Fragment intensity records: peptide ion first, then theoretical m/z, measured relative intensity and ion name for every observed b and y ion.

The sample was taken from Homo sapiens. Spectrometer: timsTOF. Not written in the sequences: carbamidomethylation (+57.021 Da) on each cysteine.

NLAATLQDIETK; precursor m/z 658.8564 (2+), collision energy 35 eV
<pre>
MZ 299.171, intensity 100, annotation b3
MZ 370.208, intensity 53, annotation b4
MZ 490.287, intensity 44, annotation y4
MZ 605.314, intensity 69, annotation y5
MZ 712.399, intensity 83, annotation b7
MZ 733.373, intensity 27, annotation y6
MZ 846.457, intensity 83, annotation y7
MZ 947.504, intensity 74, annotation y8
MZ 1018.542, intensity 34, annotation y9
MZ 1089.579, intensity 56, annotation y10
MZ 1170.600, intensity 42, annotation b11
</pre>

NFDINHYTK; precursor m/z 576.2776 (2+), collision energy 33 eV
<pre>
MZ 248.160, intensity 69, annotation y2
MZ 262.119, intensity 41, annotation b2
MZ 411.224, intensity 100, annotation y3
MZ 490.230, intensity 49, annotation b4
MZ 548.283, intensity 51, annotation y4
MZ 662.326, intensity 71, annotation y5
MZ 775.410, intensity 53, annotation y6
MZ 890.437, intensity 57, annotation y7
MZ 1037.505, intensity 25, annotation y8
</pre>

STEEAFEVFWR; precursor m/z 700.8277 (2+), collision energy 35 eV
<pre>
MZ 318.130, intensity 46, annotation b3
MZ 361.198, intensity 38, annotation y2
MZ 447.172, intensity 50, annotation b4
MZ 508.267, intensity 9, annotation y3
MZ 518.209, intensity 39, annotation b5
MZ 607.335, intensity 62, annotation y4
MZ 665.278, intensity 100, annotation b6
MZ 736.378, intensity 39, annotation y5
MZ 794.320, intensity 23, annotation b7
MZ 883.446, intensity 84, annotation y6
MZ 954.483, intensity 57, annotation y7
MZ 1040.457, intensity 48, annotation b9
MZ 1083.526, intensity 48, annotation y8
MZ 1212.568, intensity 55, annotation y9
</pre>

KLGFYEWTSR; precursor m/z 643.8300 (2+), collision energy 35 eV
<pre>
MZ 242.186, intensity 44, annotation b2
MZ 446.276, intensity 36, annotation b4
MZ 549.278, intensity 28, annotation y4
MZ 678.321, intensity 13, annotation y5
MZ 841.384, intensity 51, annotation y6
MZ 924.461, intensity 32, annotation b7
MZ 988.452, intensity 33, annotation y7
MZ 1045.474, intensity 100, annotation y8
MZ 1158.558, intensity 43, annotation y9
</pre>

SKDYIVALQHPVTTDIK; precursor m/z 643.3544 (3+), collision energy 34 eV
<pre>
MZ 216.134, intensity 53, annotation b2
MZ 260.197, intensity 55, annotation y2
MZ 331.161, intensity 33, annotation b3
MZ 375.224, intensity 25, annotation y3
MZ 387.224, intensity 36, annotation y7^2
MZ 455.753, intensity 27, annotation y8^2
MZ 476.271, intensity 11, annotation y4
MZ 494.225, intensity 35, annotation b4
MZ 576.325, intensity 37, annotation y10^2
MZ 577.319, intensity 27, annotation y5
MZ 578.311, intensity 39, annotation b10^2
MZ 607.309, intensity 5, annotation b5
MZ 611.843, intensity 32, annotation y11^2
MZ 661.377, intensity 100, annotation y12^2
MZ 676.372, intensity 24, annotation b12^2
MZ 676.388, intensity 23, annotation y6
MZ 706.377, intensity 34, annotation b6
MZ 717.919, intensity 31, annotation y13^2
MZ 773.440, intensity 33, annotation y7
MZ 777.414, intensity 45, annotation b7
MZ 777.420, intensity 36, annotation b14^2
MZ 799.451, intensity 32, annotation y14^2
MZ 834.933, intensity 70, annotation b15^2
MZ 856.965, intensity 21, annotation y15^2
MZ 890.498, intensity 29, annotation b8
MZ 910.499, intensity 47, annotation y8
MZ 1018.557, intensity 28, annotation b9
MZ 1038.558, intensity 39, annotation y9
MZ 1151.642, intensity 21, annotation y10
MZ 1155.616, intensity 22, annotation b10
MZ 1222.679, intensity 33, annotation y11
MZ 1321.747, intensity 32, annotation y12
</pre>

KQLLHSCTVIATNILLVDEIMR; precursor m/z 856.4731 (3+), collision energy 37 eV
<pre>
MZ 419.243, intensity 29, annotation y3
MZ 483.329, intensity 25, annotation b4
MZ 484.753, intensity 88, annotation b8^2
MZ 534.287, intensity 34, annotation b9^2
MZ 590.829, intensity 5, annotation b10^2
MZ 620.388, intensity 11, annotation b5
MZ 626.348, intensity 42, annotation b11^2
MZ 663.313, intensity 25, annotation y5
MZ 676.871, intensity 48, annotation b12^2
MZ 707.420, intensity 29, annotation b6
MZ 733.893, intensity 100, annotation b13^2
MZ 762.381, intensity 52, annotation y6
MZ 790.435, intensity 54, annotation b14^2
MZ 846.977, intensity 58, annotation b15^2
MZ 875.466, intensity 77, annotation y7
MZ 903.519, intensity 59, annotation b16^2
MZ 953.053, intensity 52, annotation b17^2
MZ 968.498, intensity 35, annotation b8
MZ 988.550, intensity 50, annotation y8
MZ 1010.567, intensity 63, annotation b18^2
MZ 1067.567, intensity 41, annotation b9
MZ 1101.634, intensity 5, annotation y9
MZ 1180.651, intensity 21, annotation b10
MZ 1197.150, intensity 39, annotation b21^2
MZ 1215.677, intensity 35, annotation y10
MZ 1251.688, intensity 5, annotation b11
MZ 1316.724, intensity 6, annotation y11
</pre>

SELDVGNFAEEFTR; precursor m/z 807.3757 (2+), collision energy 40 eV
<pre>
MZ 217.082, intensity 67, annotation b2
MZ 423.235, intensity 100, annotation y3
MZ 445.193, intensity 55, annotation b4
MZ 544.261, intensity 42, annotation b5
MZ 552.278, intensity 42, annotation y4
MZ 601.283, intensity 49, annotation b6
MZ 681.320, intensity 21, annotation y5
MZ 715.326, intensity 45, annotation b7
MZ 752.357, intensity 36, annotation y6
MZ 862.394, intensity 21, annotation b8
MZ 899.426, intensity 52, annotation y7
MZ 1013.469, intensity 24, annotation y8
MZ 1070.490, intensity 62, annotation y9
MZ 1169.559, intensity 19, annotation y10
MZ 1191.516, intensity 36, annotation b11
MZ 1284.585, intensity 33, annotation y11
</pre>

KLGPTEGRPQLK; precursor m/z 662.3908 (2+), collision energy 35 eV
<pre>
MZ 242.186, intensity 100, annotation b2
MZ 698.431, intensity 42, annotation y6
MZ 1025.574, intensity 18, annotation y9
MZ 1082.595, intensity 43, annotation y10
MZ 1177.669, intensity 71, annotation b11
MZ 1195.679, intensity 21, annotation y11
</pre>

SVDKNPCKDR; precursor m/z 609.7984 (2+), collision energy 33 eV
<pre>
MZ 418.241, intensity 95, annotation y3
MZ 675.324, intensity 100, annotation y5
MZ 789.367, intensity 59, annotation y6
MZ 917.462, intensity 66, annotation y7
MZ 1032.489, intensity 81, annotation y8
</pre>

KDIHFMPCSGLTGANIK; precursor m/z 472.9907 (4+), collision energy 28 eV
<pre>
MZ 302.177, intensity 85, annotation y6^2
MZ 321.174, intensity 84, annotation b5^2
MZ 386.694, intensity 88, annotation b6^2
MZ 435.221, intensity 98, annotation b7^2
MZ 445.277, intensity 61, annotation y4
MZ 494.272, intensity 51, annotation b4
MZ 502.298, intensity 83, annotation y5
MZ 515.236, intensity 100, annotation b8^2
MZ 603.346, intensity 59, annotation y6
MZ 641.341, intensity 39, annotation b5
MZ 716.430, intensity 81, annotation y7
MZ 758.358, intensity 35, annotation b14^2
MZ 772.381, intensity 74, annotation b6
MZ 773.452, intensity 20, annotation y8
MZ 860.484, intensity 45, annotation y9
MZ 1029.464, intensity 30, annotation b8
MZ 1173.518, intensity 48, annotation b10
</pre>

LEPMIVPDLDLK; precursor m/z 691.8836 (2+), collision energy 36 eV
<pre>
MZ 260.197, intensity 31, annotation y2
MZ 375.224, intensity 25, annotation y3
MZ 471.227, intensity 25, annotation b4
MZ 488.308, intensity 21, annotation y4
MZ 584.311, intensity 20, annotation b5
MZ 603.335, intensity 35, annotation y5
MZ 683.380, intensity 47, annotation b6
MZ 700.388, intensity 100, annotation y6
MZ 799.456, intensity 98, annotation y7
MZ 912.540, intensity 24, annotation y8
MZ 1043.581, intensity 39, annotation y9
MZ 1140.633, intensity 28, annotation y10
</pre>